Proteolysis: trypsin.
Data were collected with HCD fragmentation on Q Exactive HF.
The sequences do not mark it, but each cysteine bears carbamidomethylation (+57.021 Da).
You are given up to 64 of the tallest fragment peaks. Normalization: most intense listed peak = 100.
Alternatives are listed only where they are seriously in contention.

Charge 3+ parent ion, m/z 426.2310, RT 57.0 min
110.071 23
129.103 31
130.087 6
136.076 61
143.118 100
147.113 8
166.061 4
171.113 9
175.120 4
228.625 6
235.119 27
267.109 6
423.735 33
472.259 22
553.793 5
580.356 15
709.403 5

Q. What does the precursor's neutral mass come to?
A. Mass (neutral) 1275.671 Da, computed as (m/z − 1.00728) × 3.

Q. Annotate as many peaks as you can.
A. y1 at 147.11, y5 at 580.36, y6 at 709.40, y7(2+) at 423.74, y8(2+) at 472.26, y9(2+) at 553.79, b2 at 171.11, y1-18 at 129.10, y1-17 at 130.09, a2 at 143.12, internal-PH at 235.12, internal-HE at 267.11, immonium H at 110.07, immonium Y at 136.08

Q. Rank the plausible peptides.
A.
1. GIYPHEPAHKK | 99%

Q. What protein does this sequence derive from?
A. Pescadillo homolog (lpd-7, Q95Y89), residues 42 to 52.

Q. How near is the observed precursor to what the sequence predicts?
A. m/z (calc) = 426.2314; error = -1.0 ppm.